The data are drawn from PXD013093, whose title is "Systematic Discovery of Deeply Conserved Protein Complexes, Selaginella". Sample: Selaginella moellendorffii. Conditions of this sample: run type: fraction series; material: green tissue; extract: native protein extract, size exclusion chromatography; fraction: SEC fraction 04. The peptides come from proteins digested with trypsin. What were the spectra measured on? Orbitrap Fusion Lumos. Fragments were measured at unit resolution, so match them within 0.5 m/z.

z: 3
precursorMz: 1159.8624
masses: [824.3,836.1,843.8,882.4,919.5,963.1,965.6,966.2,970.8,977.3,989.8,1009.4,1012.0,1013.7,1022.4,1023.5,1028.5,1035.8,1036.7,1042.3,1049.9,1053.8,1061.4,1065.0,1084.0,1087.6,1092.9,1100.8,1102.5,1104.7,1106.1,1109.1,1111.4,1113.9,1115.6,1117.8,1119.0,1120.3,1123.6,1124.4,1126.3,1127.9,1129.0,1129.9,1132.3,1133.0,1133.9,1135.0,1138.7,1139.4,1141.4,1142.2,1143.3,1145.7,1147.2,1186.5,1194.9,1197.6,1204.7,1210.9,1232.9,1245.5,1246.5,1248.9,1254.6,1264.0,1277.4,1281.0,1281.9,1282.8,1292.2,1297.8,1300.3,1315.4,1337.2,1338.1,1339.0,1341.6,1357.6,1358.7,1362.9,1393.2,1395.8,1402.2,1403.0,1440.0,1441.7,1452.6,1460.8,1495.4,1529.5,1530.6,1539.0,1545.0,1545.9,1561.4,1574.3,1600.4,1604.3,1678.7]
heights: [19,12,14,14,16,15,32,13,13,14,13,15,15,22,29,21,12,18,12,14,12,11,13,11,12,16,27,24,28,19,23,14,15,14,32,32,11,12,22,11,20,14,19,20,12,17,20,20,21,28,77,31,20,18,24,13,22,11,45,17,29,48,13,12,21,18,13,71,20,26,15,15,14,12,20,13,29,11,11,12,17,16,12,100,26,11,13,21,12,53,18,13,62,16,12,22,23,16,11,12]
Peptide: NSEASSVELAMEWLFTHPEEVTQ[Deamidated]EEDELAR
Confidence: 0.30
Competing matches: something unlisted 0.70
Measured neutral mass: 3476.565 Da
Peaks accounted for: {"1402.2": "y23²⁺", "1281.0": "y21²⁺", "1539.0": "y26²⁺", "1495.4": "y25²⁺", "1245.5": "y20²⁺", "1115.6": "y18²⁺", "1022.4": "y17²⁺", "1574.3": "y27²⁺"}